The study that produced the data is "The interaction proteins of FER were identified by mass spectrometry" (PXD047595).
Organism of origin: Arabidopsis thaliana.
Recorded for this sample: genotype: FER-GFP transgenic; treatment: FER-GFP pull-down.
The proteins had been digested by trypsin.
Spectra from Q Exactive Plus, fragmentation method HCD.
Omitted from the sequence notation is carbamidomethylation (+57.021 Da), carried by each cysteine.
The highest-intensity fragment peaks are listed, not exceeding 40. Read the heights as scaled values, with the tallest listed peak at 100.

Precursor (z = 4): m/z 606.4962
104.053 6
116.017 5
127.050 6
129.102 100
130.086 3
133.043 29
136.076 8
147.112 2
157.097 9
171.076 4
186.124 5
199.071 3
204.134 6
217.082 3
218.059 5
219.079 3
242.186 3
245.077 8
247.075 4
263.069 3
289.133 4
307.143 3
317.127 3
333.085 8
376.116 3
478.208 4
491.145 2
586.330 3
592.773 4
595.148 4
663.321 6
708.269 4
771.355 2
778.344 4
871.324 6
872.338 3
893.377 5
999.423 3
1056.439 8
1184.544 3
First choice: GVCGDM[Oxidation]DMDEIKYDDGNCKGK
Match confidence: tentative
Not ruled out: GVCGDMDM[Oxidation]DEIKYDDGNCKGK - tentative
Peak annotations, assuming the first: 147.11 (y1) | 204.13 (y2) | 663.32 (y6) | 778.34 (y7) | 893.38 (y8) | 1056.44 (y9) | 1184.54 (y10) | 592.77 (y10++) | 771.36 (y13++) | 157.10 (b2) | 317.13 (b3) | 130.09 (y1-NH3) | 186.12 (y2-H2O) | 129.10 (a2) | 289.13 (a3) | 217.08 (internal DE-CO) | 218.06 (internal CG) | 219.08 (internal DM-CO) | 242.19 (internal IK) | 245.08 (internal DE) | 247.08 (internal DM) | 263.07 (internal DM[Oxidation]) | 333.09 (internal CGD) | 376.12 (internal MDE) | 491.15 (internal DMDE) | 104.05 (imm. M) | 133.04 (imm. C(cam)) | 136.08 (imm. Y)